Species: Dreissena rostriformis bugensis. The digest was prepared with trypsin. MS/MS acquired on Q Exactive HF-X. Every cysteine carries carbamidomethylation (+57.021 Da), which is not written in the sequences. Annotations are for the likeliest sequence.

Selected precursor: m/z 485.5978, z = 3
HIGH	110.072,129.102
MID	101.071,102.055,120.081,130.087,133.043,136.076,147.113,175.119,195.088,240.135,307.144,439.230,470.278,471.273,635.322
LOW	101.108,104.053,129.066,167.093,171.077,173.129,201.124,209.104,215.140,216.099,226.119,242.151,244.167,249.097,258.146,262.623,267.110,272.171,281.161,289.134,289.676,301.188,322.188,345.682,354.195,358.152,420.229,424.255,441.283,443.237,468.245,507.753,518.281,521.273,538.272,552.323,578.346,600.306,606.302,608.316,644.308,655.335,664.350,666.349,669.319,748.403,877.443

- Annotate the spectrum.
  y1 +K	147.113
y2 +C	307.144
y3 +L	420.229
y4 +T	521.273
y5 +N	635.322
y6 +L	748.403
y7 +E	877.443
y7++	439.230
y8++ +H	507.753
b4	441.283
b5 +H	578.346
b5++	289.676
b6++ +E	354.195
b9++ +LNT	518.281
y1-H2O	129.102
y1-NH3	130.087
y2-H2O	289.134
y11-NH3++	655.335
b2-NH3	240.135
b2-H2O++	120.081
b4-NH3	424.255
b5-NH3++	281.161
b6-NH3++	345.682
a1	101.108
int. AH	209.104
int. TL	215.140
int. NT	216.099
int. QI	242.151
int. HE-H2O	249.097
int. HE	267.110
int. IAH	322.188
immonium Q	101.071
immonium E	102.055
immonium H	110.072
immonium C(cam)	133.043

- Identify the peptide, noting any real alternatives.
  KQIAHELNTLCK (99%)

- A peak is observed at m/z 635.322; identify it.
  m/z 635.322: y5, the last 5 residues (NTLCK), charge 1+.

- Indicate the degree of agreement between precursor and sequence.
  The calculated m/z is 485.5977, so the error is +0.3 ppm.